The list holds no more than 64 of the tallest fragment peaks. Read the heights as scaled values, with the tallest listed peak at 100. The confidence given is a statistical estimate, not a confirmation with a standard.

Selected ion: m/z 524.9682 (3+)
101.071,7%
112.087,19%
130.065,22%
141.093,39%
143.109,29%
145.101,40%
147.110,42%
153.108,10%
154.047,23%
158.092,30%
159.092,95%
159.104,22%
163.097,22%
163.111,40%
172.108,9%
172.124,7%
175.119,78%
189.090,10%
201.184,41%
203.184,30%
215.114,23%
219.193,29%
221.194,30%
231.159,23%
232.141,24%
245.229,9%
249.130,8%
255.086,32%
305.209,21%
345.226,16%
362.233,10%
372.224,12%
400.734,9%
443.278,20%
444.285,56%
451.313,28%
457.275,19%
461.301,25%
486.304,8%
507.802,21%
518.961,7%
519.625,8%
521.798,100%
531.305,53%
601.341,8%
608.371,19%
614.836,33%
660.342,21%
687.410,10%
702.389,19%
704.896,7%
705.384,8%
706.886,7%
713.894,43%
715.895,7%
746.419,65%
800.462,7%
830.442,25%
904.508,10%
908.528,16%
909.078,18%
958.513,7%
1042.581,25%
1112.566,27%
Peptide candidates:
* [+304.2054]-RPGQGLEWIGR	99%
Modifications: an iTRAQ 8-plex tag on the N-terminus | Formula: C63[13C]7H113N22[15N]O18 | Cleavages seen: 9 of 10 | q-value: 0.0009 | Order not fixed by the main ion series: P2-G3
Explained peaks:
521.798 b7++
159.092 imm W
175.119 y1
531.305 y4
614.836 b8++
158.092 y1-NH3
1112.566 y10
830.442 y7
1042.581 b7
232.141 y2
215.114 y2-NH3
231.159 b1++
660.342 y5
305.209 tag ion
112.087 imm R-NH3
457.275 b6++
345.226 y3
372.224 b4++
400.734 b5++
101.071 imm Q
958.513 y8
800.462 b5
518.961 precursor-H2O+++

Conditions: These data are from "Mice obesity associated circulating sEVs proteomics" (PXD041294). The study asks how obesity changes the protein cargo of circulating small extracellular vesicles (sEVs) and how this affects breast cancer. Plasma sEVs from C57BL/6 mice fed a high fat diet or a matched control diet (4 female and 4 male each) were profiled by iTRAQ 8-plex quantitative proteomics, with all groups pooled into one labelled mixture. Plasma/serum diluted in PBS, differential centrifugation, ultracentrifugation at 160,000 x g with 0.22 µm filtration to isolate sEVs; trypsin digestion, iTRAQ 8-plex labelling, two-dimensional LC, Q Exactive Orbitrap DDA top 20. Experimental condition: organism: Mus musculus; strain: C57BL/6; material: circulating small extracellular vesicles from blood; extract: ultracentrifugation-purified small extracellular vesicles, tryptic peptides; diet: control diet and high fat diet samples mixed (iTRAQ). The peptides come from proteins digested with trypsin. Mass spectrometer used: Q Exactive.